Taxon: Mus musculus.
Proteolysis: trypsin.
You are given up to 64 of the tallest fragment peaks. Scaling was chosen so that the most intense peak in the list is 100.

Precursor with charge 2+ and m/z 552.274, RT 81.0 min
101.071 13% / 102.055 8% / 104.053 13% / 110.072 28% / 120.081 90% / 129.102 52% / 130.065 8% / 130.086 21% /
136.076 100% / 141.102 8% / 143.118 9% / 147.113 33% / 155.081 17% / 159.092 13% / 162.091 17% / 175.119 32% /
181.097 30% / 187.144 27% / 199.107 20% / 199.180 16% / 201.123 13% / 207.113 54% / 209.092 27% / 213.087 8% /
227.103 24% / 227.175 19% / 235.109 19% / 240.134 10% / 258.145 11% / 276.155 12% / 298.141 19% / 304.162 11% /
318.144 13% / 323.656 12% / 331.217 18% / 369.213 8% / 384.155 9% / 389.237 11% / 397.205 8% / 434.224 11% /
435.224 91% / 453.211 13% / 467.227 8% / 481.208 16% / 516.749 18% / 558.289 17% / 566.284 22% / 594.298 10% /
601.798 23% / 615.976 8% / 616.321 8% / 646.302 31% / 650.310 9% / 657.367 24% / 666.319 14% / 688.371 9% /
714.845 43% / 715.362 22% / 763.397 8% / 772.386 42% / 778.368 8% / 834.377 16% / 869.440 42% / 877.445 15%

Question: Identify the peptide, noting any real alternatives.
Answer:
- FSPGYYLEK, 99%

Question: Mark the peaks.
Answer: 102.055: imm. E | 120.081: imm. F | 129.102: y1-H2O | 130.086: y1-NH3 | 136.076: imm. Y | 147.113: y1 | 155.081: int PG | 207.113: a2 | 235.109: b2 | 258.145: y2-H2O | 276.155: y2 | 304.162: a3 | 318.144: int PGY | 384.155: int GYY | 389.237: y3 | 435.224: y7++ | 481.208: int PGYY | 715.362: y5 | 772.386: y6 | 869.440: y7

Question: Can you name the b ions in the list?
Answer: b2.

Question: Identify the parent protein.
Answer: UDP-glucuronosyltransferase (Ugt2b36, Q3UEP4), residues 175 to 183.

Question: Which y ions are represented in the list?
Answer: y1, y2, y3, y5, y6 and y7.